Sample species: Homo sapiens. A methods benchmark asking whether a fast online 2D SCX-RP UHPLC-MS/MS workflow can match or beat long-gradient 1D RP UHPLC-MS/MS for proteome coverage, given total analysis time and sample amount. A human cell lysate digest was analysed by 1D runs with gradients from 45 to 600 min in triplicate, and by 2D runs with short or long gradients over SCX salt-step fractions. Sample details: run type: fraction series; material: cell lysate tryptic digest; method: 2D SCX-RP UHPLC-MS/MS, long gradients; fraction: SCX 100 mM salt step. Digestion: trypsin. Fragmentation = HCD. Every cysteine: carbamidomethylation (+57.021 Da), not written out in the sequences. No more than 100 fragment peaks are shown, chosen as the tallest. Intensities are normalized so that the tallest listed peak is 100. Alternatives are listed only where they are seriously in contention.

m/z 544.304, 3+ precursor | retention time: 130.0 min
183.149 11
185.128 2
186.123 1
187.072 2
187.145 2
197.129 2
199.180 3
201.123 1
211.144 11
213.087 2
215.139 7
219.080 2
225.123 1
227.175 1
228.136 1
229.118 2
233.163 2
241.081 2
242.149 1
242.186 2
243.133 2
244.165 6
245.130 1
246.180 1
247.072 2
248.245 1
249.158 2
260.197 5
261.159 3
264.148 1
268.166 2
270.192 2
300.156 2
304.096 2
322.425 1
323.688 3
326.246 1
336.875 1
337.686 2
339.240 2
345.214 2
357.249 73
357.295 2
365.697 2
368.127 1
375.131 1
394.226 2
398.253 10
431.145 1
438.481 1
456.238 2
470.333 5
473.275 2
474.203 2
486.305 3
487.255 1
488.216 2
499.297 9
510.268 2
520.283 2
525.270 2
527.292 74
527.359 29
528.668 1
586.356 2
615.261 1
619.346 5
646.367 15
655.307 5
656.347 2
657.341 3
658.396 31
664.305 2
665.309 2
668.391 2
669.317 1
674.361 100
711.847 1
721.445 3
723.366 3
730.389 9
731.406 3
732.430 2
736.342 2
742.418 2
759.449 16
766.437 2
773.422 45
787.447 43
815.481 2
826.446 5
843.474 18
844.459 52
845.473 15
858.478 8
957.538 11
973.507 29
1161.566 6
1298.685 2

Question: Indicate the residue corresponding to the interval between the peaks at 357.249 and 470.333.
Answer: Gap: 113.084 | Match: leucine or isoleucine (L/I) | Residue mass: 113.084

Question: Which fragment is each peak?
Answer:
b5: 674.361
b4: 527.292
y3: 357.249
y8: 844.459
y7: 773.422
b6: 787.447
y6: 658.396
b8: 973.507
y5: 527.359
a6: 759.449
a5: 646.367
int(LP-CO): 183.149
y9: 957.538
int(LP): 211.144
b3: 398.253
a4: 499.297
b7: 858.478
b10: 1161.566
y4: 470.333
y2: 260.197
y8-H2O: 826.446
b5-NH3: 657.341
int(FL): 261.159
int(DMG): 304.096
b4-NH3: 510.268
b5^2: 337.686
y3-H2O: 339.240
int(FL-CO): 233.163
b5-H2O: 656.347
int(LAD): 300.156
b6^2: 394.226
b2: 270.192
int(AD): 187.072
int(DM-CO): 219.080
int(LA): 185.128
y2-H2O: 242.186
int(DM): 247.072
int(GLP): 268.166
int(LQ): 242.149
b8^2: 487.255
b4^2: 264.148
int(ADMG): 375.131

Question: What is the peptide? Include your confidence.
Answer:
1. RLQEFLADMGLPLK [secure, 99%]

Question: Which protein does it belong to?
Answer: Cell division control protein 45 homolog (CDC45, O75419), residues 310 to 323.